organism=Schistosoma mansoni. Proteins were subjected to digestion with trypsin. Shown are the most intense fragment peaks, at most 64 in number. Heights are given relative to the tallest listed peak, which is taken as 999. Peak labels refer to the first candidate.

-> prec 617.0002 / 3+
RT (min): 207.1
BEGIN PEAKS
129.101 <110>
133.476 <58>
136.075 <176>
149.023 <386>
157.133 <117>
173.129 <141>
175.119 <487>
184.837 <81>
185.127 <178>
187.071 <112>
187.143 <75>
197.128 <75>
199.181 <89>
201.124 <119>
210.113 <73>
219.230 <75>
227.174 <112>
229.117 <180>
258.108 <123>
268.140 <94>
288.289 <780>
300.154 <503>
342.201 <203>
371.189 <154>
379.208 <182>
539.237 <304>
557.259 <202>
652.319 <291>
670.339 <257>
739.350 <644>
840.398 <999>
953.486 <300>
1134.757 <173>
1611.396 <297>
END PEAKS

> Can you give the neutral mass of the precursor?
Evaluating 3 × (m/z − 1.00728) gives 1847.979 Da.

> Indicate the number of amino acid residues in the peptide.
The peptide has 17 residues.

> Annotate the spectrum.
| m/z | ion |
|---|---|
| 175.119 | y1 |
| 379.208 | y3 |
| 539.237 | y4 |
| 652.319 | y5 |
| 739.350 | y6 |
| 840.398 | y7 |
| 953.486 | y8 |
| 185.127 | b2 |
| 300.154 | b3 |
| 371.189 | b4 |
| 670.339 | b7 |
| 157.133 | a2 |
| 173.129 | internal-SI-CO |
| 187.071 | internal-AD |
| 199.181 | internal-LL-CO |
| 201.124 | internal-SI |
| 227.174 | internal-LL |
| 229.117 | internal-ID |
| 258.108 | internal-ADA |
| 342.201 | internal-IDL |

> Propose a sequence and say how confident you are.
IADAAIDLLLTSIC(+57.02)FGR
Match probability: 0.99

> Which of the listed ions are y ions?
y1, y3, y4, y5, y6, y7 and y8.